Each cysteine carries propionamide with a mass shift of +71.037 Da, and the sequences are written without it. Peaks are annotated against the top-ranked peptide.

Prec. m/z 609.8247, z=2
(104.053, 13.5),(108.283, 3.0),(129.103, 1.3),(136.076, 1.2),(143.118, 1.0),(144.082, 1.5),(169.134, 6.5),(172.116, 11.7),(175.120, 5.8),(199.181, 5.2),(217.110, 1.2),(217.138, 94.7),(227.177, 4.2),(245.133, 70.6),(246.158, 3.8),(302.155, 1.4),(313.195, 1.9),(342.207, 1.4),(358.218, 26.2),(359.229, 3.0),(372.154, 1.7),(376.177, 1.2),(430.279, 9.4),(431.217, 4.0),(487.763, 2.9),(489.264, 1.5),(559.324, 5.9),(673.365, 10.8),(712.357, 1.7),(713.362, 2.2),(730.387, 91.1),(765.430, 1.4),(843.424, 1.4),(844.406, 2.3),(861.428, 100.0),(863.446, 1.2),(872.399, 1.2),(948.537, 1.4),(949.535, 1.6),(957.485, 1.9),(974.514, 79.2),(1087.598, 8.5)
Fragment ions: immonium M 104.05, y1 175.12, internal-LL-CO 199.18, a2 217.14, internal-LL 227.18, b2 245.13, y2 246.16, internal-LMG 302.16, b3 358.22, internal-GNEA 372.15, y4 430.28, y8++ 431.22, y9++ 487.76, y5 559.32, y6 673.37, y7-NH3 713.36, y7 730.39, y8-H2O 843.42, y8-NH3 844.41, y8 861.43, y9-NH3 957.49, y9 974.51, y10 1087.60
Best candidate: MLLMGNEAIAR
Posterior probability: 0.99
Modifications: none
Formula: C51H91N15O15S2
Calculated monoisotopic mass: 1217.6260 Da
Share of listed intensity explained: 92%
Cleavages seen: 9 of 10
Protein match: Indolepyruvate oxidoreductase subunit IorA (SAMN02745219_00227, A0A1M6APK7)
Precursor neutral mass: 1217.635 Da
Stretches of unproven order: A8-I9

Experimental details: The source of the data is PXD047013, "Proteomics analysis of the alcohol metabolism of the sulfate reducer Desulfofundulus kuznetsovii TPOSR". The sample was sourced from Desulfofundulus sp. TPOSR. Sample conditions: strain: TPOSR (DSM 110707); genome: GCF_011393055.1; material: cells; treatment: lactate (20 mM) as electron donor; time: mid-exponential phase. For digestion, trypsin was used. These are HCD spectra acquired on Orbitrap Exploris 480.